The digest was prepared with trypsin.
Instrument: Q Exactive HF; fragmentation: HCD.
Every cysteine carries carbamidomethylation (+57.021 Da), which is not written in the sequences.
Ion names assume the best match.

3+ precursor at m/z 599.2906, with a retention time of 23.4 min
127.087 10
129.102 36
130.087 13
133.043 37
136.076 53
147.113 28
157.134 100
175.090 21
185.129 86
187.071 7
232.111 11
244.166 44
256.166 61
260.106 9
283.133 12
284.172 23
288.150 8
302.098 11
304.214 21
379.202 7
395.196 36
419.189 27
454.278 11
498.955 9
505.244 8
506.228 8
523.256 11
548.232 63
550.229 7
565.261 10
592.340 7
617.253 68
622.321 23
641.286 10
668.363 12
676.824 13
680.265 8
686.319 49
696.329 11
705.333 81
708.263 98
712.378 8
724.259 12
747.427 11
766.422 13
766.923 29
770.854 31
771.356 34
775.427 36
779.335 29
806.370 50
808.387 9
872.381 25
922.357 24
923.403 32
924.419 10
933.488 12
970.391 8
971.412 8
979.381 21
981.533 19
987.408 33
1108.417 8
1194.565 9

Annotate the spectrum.
129.10 → y1-18
130.09 → y1-17
133.04 → imm. C(cam)
147.11 → y1
157.13 → a2
185.13 → b2
256.17 → b3
260.11 → int. AMG
284.17 → y2
454.28 → y4
676.82 → y13^2
696.33 → y14-18^2
705.33 → y14^2
747.43 → y7
770.85 → y15^2
771.36 → y15^2 13C
806.37 → y16^2
933.49 → y9
1194.57 → y11

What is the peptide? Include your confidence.
* ALAMGGTCTGEHGVGLHK (confident, 99%)
Probably co-isolated: RMMECVDGEYQTM[Oxidation]K, charge 3, m/z 598.58; its peaks: b2 288.15, y3 395.20, b3 419.19, y4 523.26, b4 548.23, y5 686.32, b5 708.26, y7 872.38, b7 922.36, b8 979.38, y8 987.41, b9 1108.42